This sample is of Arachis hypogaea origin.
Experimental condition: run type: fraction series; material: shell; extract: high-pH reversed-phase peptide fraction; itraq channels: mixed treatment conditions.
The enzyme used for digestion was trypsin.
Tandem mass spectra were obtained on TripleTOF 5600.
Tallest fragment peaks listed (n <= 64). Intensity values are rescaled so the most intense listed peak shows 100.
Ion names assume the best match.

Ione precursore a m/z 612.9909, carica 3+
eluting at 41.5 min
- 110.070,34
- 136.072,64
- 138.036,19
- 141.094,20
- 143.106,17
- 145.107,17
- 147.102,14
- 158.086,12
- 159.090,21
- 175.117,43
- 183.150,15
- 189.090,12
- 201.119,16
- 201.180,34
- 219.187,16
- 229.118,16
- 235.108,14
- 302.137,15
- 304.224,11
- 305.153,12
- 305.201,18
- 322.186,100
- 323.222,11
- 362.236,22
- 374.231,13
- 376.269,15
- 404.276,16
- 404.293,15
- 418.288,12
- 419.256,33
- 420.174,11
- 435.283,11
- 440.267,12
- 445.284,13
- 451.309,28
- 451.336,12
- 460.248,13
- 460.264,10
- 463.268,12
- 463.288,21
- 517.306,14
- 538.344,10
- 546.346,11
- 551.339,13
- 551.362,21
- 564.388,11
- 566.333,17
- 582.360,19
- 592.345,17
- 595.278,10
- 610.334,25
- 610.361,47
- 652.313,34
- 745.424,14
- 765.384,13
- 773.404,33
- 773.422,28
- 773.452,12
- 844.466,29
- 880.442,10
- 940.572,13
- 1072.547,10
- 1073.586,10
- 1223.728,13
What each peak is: 175.117 (y1); 322.186 (y2); 595.278 (y5); 652.313 (y6); 765.384 (y7); 362.236 (b1); 463.288 (b2); 610.361 (b3); 773.422 (b4); 844.466 (b5); 1072.547 (b7); 592.345 (b3-H2O); 435.283 (a2); 582.360 (a3); 745.424 (a4)
Suggested sequence: (+304.21)-GTFYALDLGGTN(+0.98)FR [firm]
Monoisotopic mass: 1835.9361 Da | Cleavages seen: 10 of 13 | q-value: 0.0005 | Precursor neutral mass: 1835.951 Da | Stretches of unproven order: L6-D7, G10-N12